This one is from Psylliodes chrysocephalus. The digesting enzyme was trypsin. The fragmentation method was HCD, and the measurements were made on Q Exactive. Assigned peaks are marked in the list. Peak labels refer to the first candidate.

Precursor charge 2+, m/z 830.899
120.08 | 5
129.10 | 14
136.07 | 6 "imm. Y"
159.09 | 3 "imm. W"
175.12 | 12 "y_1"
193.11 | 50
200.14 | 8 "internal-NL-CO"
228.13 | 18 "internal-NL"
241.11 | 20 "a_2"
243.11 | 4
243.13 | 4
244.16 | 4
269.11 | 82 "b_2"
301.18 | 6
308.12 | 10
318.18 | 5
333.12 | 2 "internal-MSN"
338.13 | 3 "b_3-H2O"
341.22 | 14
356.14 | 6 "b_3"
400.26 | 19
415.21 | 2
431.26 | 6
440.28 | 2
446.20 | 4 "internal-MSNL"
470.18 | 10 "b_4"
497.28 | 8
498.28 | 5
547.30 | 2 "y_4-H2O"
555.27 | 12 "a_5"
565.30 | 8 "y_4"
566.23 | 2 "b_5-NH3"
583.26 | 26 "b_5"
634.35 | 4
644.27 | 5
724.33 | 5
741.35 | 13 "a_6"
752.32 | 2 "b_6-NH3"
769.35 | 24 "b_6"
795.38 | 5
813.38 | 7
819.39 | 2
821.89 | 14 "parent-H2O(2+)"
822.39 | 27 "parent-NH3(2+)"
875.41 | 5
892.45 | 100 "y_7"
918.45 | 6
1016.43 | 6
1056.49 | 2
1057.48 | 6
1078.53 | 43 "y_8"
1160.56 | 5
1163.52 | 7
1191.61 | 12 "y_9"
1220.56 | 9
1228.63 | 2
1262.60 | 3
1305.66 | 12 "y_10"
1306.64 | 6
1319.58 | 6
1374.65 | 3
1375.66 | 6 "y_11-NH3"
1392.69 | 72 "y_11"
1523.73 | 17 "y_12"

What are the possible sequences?
#1 HMSNLWPTEYNLR (99%)

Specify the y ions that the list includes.
y1, y4, y7, y8, y9, y10, y11 and y12.